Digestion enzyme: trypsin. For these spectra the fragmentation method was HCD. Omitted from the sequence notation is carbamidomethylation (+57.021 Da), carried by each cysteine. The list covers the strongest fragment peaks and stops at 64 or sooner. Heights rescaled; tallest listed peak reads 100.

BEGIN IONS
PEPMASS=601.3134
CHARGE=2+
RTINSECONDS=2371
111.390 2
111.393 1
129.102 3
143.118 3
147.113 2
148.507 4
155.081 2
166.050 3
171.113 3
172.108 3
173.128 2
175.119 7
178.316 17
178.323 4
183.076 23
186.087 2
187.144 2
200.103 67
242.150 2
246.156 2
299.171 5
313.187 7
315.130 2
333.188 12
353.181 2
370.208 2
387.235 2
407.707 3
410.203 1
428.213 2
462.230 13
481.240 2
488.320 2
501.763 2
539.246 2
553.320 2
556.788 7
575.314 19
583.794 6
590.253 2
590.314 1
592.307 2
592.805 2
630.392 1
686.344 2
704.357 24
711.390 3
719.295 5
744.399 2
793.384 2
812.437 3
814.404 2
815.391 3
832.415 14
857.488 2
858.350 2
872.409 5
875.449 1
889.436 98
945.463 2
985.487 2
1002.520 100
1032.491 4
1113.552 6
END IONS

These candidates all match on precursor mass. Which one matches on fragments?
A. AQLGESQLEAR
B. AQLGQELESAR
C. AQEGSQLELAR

Choose B, AQLGQELESAR. How many b and y ions match? 9 for A, 13 for B and 5 for C.

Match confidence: secure, 99%
Fragment annotation: a2 at 172.11, y1 at 175.12, b2-NH3 at 183.08, internal-GQ at 186.09, b2 at 200.10, internal-QL at 242.15, y2 at 246.16, internal-QLG at 299.17, b3 at 313.19, internal-GQE at 315.13, y3 at 333.19, b4-NH3 at 353.18, b4 at 370.21, y7-H2O(2+) at 407.71, internal-LGQE at 428.21, y4 at 462.23, b5-NH3 at 481.24, y9(2+) at 501.76, y10-H2O(2+) at 556.79, y5 at 575.31, precursor-H2O(2+) at 592.31, precursor-H2O(2+) 13C at 592.81, y6-H2O at 686.34, y6 at 704.36, y7-H2O at 814.40, y7-NH3 at 815.39, y7 at 832.42, y8-NH3 at 872.41, y8 at 889.44, y9-NH3 at 985.49, y9 at 1002.52, y10-NH3 at 1113.55
Likely co-fragmented peptide: AVSLIEEDNGR/2 at m/z 601.80, with b2 at 171.11, y5 at 590.25, y6 at 719.30, y8 at 945.46, y9 at 1032.49